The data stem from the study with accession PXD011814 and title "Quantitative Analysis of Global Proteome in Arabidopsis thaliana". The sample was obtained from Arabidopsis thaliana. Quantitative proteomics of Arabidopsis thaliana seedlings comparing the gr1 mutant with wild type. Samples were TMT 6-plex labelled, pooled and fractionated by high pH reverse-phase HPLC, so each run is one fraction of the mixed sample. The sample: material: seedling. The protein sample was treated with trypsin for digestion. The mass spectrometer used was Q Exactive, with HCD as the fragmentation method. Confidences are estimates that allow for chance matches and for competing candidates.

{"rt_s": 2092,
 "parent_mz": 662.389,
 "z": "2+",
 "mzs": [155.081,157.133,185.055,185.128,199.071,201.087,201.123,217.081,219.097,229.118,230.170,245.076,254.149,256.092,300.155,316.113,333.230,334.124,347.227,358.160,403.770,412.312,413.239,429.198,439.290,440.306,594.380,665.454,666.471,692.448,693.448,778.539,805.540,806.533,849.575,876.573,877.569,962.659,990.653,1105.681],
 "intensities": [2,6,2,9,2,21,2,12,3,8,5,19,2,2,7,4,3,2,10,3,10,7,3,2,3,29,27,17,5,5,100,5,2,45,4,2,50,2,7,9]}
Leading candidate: [TMT6plex]-PLPGVLALDEA (confident, 99%)
Formula: C58[13C]4H103N12[15N]O18
Precursor neutral mass: 1322.763 Da
Fragment annotation: int PG (155.08); int LA-CO (157.13); int LA (185.13); y2-H2O (201.09); int LD-CO (201.12); int DE-CO (217.08); y2 (219.10); int LD (229.12); tag ion (230.17); int DE (245.08); int PGV (254.15); int ALD (300.16); y3-H2O (316.11); y3 (334.12); int LDE (358.16); a2 (412.31); int LALD (413.24); y4-H2O (429.20); b2 (440.31); b4 (594.38); a5 (665.45); b5 (693.45); a6 (778.54); b6 (806.53); a7 (849.58); b7 (877.57); a8 (962.66); b8 (990.65); b9 (1105.68)